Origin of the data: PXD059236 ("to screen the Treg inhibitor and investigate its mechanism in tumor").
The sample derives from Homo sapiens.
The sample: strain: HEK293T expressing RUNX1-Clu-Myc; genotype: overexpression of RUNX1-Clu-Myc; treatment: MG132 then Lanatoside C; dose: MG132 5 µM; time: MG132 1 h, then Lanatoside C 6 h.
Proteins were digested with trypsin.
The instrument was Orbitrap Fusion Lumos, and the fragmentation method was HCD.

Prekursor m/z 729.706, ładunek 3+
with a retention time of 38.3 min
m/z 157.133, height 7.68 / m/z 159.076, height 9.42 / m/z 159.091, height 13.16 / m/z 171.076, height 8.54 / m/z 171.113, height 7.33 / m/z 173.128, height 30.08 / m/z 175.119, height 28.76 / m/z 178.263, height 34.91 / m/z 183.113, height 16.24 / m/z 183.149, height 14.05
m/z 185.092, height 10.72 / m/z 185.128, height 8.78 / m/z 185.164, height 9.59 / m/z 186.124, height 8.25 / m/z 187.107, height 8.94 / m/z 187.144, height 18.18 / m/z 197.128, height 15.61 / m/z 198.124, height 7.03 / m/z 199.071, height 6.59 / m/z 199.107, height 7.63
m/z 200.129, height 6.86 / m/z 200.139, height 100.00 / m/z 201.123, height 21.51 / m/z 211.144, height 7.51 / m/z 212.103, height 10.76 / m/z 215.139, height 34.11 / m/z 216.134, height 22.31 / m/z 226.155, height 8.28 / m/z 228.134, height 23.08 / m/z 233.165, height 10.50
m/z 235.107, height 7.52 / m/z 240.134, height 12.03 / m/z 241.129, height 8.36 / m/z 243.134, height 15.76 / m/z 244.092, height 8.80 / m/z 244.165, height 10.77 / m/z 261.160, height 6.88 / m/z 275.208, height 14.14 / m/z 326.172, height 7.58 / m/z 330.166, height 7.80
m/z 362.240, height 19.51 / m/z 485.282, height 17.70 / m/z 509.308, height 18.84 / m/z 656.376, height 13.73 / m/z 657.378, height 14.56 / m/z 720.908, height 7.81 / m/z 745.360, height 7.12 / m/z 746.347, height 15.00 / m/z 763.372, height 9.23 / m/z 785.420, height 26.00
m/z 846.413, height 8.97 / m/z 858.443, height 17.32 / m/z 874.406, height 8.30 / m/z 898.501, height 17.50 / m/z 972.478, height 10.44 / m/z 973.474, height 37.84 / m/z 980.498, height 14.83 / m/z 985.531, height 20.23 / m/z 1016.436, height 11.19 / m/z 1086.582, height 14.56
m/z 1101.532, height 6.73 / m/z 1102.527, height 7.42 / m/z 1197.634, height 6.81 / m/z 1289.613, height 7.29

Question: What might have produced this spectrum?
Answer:
#1 NITRPFEDQTSLEFFSKK, high

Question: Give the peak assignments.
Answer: y2 +KK = 275.208, y3 +S = 362.240, y4 +F = 509.308, y5 +F = 656.376, y6 +E = 785.420, y7 +L = 898.501, y8 +S = 985.531, y9 +T = 1086.582, y16^2+ = 980.498, b2 +NI = 228.134, b4 +TR = 485.282, b7 +PFE = 858.443, b8 +D = 973.474, b9 +Q = 1101.532, b11 +TS = 1289.613, a2 = 200.139, SLE internal = 330.166, b9 isotope = 1102.527

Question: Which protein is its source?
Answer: Ribosome production factor 2 homolog (RPF2, Q9H7B2), residues 67 to 84.

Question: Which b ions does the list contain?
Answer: b2, b4, b7, b8, b9 and b11.

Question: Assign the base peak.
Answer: m/z 200.139 is identified as a2, representing the first 2 residues (NI), charge 1+, minus CO.